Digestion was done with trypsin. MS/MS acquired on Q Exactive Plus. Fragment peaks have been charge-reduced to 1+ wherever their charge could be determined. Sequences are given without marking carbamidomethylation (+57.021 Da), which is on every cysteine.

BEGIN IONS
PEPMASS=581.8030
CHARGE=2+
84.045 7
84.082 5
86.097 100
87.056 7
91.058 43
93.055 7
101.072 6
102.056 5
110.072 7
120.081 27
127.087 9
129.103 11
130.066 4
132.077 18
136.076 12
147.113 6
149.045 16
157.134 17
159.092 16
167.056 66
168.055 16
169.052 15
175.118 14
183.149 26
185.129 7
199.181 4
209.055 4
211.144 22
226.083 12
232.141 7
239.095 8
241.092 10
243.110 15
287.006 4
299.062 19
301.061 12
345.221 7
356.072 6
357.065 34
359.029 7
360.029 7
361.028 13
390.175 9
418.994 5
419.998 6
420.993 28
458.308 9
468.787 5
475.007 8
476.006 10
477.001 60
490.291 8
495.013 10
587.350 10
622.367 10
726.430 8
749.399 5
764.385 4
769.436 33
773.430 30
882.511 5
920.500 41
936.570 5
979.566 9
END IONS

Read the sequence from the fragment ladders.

The precursor at m/z 581.8030, charge 2+, has a neutral mass of 1161.591 Da.

Here is the y series, read from the C-terminus and starting from water plus a proton (19.018):
y1 175.118: +156.100 = R
y2 232.141: +57.023 = G
y3 345.221: +113.080 = L/I
y4 458.308: +113.087 = L/I
y5 587.350: +129.042 = E
y6 773.430: +186.080 = W
y7 920.500: +147.070 = F
End of the y ladder to MH+: 242.10 = a gap (could be N + Q, in either order)

b-ion series, N-terminus onward, starting at 1.007 (a proton):
b2 243.110: +242.103 = a gap (could be N + Q, in either order)
b3 390.175: +147.065 = F

That gives (242.103 Da)FWELLGR; these steps do not settle the rest. L = Leu or Ile.

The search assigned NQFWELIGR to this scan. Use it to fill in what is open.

- NQ: calculated 242.102, observed 242.103
Total: 1161.593 Da calculated, 1161.591 Da from the precursor.

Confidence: very strong, 99%
Ion assignments: {"86.097": "imm. L/I", "920.500": "y7+", "773.430": "y6+", "120.081": "imm. F", "159.092": "imm. W", "243.110": "b2+", "175.118": "y1+", "226.083": "b2-NH3+", "587.350": "y5+", "390.175": "b3+", "458.308": "y4+", "87.056": "a1+", "84.045": "imm. E-H2O", "232.141": "y2+", "345.221": "y3+", "101.072": "imm. Q", "102.056": "imm. E"}